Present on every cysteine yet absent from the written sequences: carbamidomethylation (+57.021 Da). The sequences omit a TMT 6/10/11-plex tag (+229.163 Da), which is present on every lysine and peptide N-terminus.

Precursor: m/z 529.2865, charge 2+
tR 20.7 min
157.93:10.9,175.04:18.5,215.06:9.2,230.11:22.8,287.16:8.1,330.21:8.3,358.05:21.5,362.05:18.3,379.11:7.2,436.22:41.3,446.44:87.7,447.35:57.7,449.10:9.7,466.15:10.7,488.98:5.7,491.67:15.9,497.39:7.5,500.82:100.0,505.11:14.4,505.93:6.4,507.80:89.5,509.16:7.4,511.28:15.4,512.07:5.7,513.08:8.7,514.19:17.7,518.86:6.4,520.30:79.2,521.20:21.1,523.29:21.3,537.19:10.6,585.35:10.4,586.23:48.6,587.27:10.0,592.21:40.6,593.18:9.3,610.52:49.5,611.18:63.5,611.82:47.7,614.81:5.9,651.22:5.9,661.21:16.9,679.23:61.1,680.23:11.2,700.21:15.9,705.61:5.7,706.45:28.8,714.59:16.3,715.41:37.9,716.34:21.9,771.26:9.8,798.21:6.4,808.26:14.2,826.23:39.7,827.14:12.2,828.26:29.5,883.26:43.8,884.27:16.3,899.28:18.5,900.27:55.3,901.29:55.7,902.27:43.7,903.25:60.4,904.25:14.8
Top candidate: GAYASFGR
Probability correct: 99%
Modifications: only the fixed ones | Precursor error: +2.8 ppm | Share of listed intensity explained: 30% | Bond coverage: 7 of 7 | Source protein: Transcription factor E2-alpha (TCF3, P15923) | Taxon: Homo sapiens | Precursor neutral mass: 1056.558 Da
Peak assignments:
157.93:10.9 y(1)-NH3+,175.04:18.5 y(1)+,215.06:9.2 unknown,230.11:22.8 unknown,287.16:8.1 b(1)+,330.21:8.3 a(2)+,358.05:21.5 b(2)+,362.05:18.3 y(3)-NH3+,379.11:7.2 y(3)+,436.22:41.3 unknown,446.44:87.7 unknown,447.35:57.7 unknown,449.10:9.7 y(4)-NH3+,466.15:10.7 y(4)+,488.98:5.7 unknown,491.67:15.9 unknown,497.39:7.5 unknown,500.82:100.0 unknown,505.11:14.4 unknown,505.93:6.4 unknown,507.80:89.5 unknown,509.16:7.4 unknown,511.28:15.4 unknown,512.07:5.7 unknown,513.08:8.7 unknown,514.19:17.7 unknown,518.86:6.4 unknown,520.30:79.2 prec-H2O++,521.20:21.1 unknown,523.29:21.3 unknown,537.19:10.6 y(5)+,585.35:10.4 unknown,586.23:48.6 unknown,587.27:10.0 unknown,592.21:40.6 b(4)+,593.18:9.3 b(4)+ M+1,610.52:49.5 unknown,611.18:63.5 unknown,611.82:47.7 unknown,614.81:5.9 unknown,651.22:5.9 a(5)+,661.21:16.9 b(5)-H2O+,679.23:61.1 b(5)+,680.23:11.2 b(5)+ M+1,700.21:15.9 y(6)+,705.61:5.7 unknown,706.45:28.8 unknown,714.59:16.3 unknown,715.41:37.9 unknown,716.34:21.9 unknown,771.26:9.8 y(7)+,798.21:6.4 a(6)+,808.26:14.2 b(6)-H2O+,826.23:39.7 b(6)+,827.14:12.2 b(6)+ M+1,828.26:29.5 unknown,883.26:43.8 b(7)+,884.27:16.3 b(7)+ M+1,899.28:18.5 unknown,900.27:55.3 unknown,901.29:55.7 unknown,902.27:43.7 unknown,903.25:60.4 unknown,904.25:14.8 unknown

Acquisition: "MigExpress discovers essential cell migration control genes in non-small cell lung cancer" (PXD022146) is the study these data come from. The sample is from Homo sapiens. Experimental condition: material: cultured cells (cell lysate); medium: RPMI with 10% FBS. Enzyme: trypsin. Spectra were recorded on Orbitrap Fusion Lumos using CID fragmentation. Fragment masses are of low resolution, good to about 0.5 m/z.